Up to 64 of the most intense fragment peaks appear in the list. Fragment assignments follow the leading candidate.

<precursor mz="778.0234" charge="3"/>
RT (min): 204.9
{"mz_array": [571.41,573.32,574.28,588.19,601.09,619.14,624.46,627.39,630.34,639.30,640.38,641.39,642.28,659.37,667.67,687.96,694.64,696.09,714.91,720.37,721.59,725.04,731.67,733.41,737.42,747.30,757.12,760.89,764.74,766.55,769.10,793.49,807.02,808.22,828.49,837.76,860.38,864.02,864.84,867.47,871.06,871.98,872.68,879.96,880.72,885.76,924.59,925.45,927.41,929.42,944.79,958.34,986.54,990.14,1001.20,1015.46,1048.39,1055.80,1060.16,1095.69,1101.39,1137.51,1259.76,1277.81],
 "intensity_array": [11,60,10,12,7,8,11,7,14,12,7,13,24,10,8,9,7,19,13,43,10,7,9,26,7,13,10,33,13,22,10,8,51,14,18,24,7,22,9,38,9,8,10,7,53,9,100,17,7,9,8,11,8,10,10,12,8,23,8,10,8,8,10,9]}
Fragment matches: 573.32 y5; 720.37 y6; 867.47 y7; 924.59 y8; 837.76 y15^2; 588.19 b6; 659.37 b7; 1048.39 b10; 1277.81 b13; 639.30 b13^2; 733.41 b15^2; 807.02 b16^2; 880.72 b17^2; 641.39 b7-H2O; 642.28 b7-NH3; 574.28 y5 M+1; 925.45 y8 M+1
Assignment: ATIGNMAPEYGATMGFFPVDDK
Confidence in the match: fairly confident
Close rivals: none found
Formula: C104H154N24O33S2
Calculated mass: 2331.0552 Da
Error: -2.9 ppm
Observed mass: 2331.048 Da
Residues whose order the peaks leave open: A1-M6, P8-Y10, G11-T13, P18-K22

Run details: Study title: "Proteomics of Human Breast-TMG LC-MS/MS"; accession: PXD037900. The study characterises the proteome of decellularized normal human breast tissue extracellular matrix and the tissue matrix gel hydrogel derived from it, to check that the hydrogel preserves native matrix proteins, especially collagens. Breast tissue from two mastectomy patients was decellularized, freeze-dried and analysed by LC-MS/MS. These runs cover the decellularized matrix samples. The sample: organism: Homo sapiens; material: decellularized breast tissue extracellular matrix; method: nanoLC-MS/MS, LTQ-Orbitrap Elite. The peptides result from digestion with trypsin. Spectra were acquired by CID fragmentation. Fragment m/z values are accurate only to about 0.5.